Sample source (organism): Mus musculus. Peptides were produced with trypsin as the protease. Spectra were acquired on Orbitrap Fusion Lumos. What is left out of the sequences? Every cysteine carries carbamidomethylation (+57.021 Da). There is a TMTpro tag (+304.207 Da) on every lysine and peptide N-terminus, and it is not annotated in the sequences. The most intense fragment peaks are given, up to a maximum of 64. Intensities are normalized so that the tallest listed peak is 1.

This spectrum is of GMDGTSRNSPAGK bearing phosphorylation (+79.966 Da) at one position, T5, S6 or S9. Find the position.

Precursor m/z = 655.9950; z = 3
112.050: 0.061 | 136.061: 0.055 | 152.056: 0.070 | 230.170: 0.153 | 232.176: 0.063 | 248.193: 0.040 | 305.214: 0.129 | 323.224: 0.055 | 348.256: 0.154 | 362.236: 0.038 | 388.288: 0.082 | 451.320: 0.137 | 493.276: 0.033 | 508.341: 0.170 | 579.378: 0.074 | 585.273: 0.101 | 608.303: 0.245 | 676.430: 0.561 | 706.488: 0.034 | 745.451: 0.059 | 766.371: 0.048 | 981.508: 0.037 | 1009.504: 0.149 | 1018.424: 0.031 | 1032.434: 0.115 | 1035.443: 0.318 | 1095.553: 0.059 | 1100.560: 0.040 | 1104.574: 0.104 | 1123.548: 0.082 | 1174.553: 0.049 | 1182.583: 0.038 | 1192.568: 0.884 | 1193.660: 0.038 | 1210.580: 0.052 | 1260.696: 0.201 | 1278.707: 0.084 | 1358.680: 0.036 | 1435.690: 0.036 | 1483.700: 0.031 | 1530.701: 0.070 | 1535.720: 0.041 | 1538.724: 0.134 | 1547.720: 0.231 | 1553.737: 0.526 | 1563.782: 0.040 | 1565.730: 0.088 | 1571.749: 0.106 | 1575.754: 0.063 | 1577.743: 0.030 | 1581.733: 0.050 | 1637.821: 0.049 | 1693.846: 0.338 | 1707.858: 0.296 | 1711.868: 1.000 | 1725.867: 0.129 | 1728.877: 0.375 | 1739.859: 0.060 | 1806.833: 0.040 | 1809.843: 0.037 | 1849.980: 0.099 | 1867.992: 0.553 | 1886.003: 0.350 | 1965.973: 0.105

The site of modification is S9; the peptide is GMDGTSRNS(ph)PAGK. Evidence: b7 at 1009.504 and b8 at 1123.548. Fits S9. Does not fit S6. S9 accounts for b5 at 766.371, b7 at 1009.504 and b8 at 1123.548, which T5 cannot do.

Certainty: 99%
Fragment annotation:
305.214 → tag ion
362.236 → b1
451.320 → y1
493.276 → b2
508.341 → y2
579.378 → y3
608.303 → b3
676.430 → y4
745.451 → y5-H3PO4
766.371 → b5
981.508 → a7
1009.504 → b7
1095.553 → y7-H2O
1123.548 → b8
1182.583 → y8-H2O
1192.568 → b9-H3PO4
1260.696 → y10-H3PO4
1358.680 → y10
1965.973 → precursor